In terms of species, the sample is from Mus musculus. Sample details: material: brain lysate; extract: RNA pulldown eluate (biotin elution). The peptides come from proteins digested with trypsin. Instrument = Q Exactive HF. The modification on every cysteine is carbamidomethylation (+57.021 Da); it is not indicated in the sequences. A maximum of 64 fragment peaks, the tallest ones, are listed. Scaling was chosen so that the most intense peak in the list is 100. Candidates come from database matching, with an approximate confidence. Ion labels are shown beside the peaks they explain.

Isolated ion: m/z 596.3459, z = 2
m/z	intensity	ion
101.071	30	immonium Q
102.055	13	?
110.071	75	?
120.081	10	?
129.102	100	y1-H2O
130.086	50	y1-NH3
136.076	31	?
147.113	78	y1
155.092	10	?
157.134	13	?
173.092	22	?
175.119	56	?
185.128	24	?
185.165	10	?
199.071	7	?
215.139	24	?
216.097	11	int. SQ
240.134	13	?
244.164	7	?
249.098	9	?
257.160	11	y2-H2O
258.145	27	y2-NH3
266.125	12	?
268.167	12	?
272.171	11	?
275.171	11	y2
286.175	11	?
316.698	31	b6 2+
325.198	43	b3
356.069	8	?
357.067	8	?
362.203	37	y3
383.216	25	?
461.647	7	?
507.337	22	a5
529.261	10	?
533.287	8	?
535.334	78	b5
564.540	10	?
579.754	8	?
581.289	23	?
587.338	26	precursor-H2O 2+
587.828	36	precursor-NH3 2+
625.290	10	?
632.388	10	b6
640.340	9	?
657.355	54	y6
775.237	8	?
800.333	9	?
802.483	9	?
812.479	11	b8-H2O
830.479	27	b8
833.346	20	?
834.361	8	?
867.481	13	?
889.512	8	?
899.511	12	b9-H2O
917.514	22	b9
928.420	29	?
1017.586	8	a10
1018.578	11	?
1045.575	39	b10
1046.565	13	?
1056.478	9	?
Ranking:
#1 PARPLPPTSQK (confidence 0.99)
Mods: none; Formula: C53H90N16O15; Calculated monoisotopic mass: 1190.6772 Da; Mass error: +0.1 ppm; Share of listed intensity explained: 55%; Bonds covered: 6 of 10; Precursor neutral mass: 1190.677 Da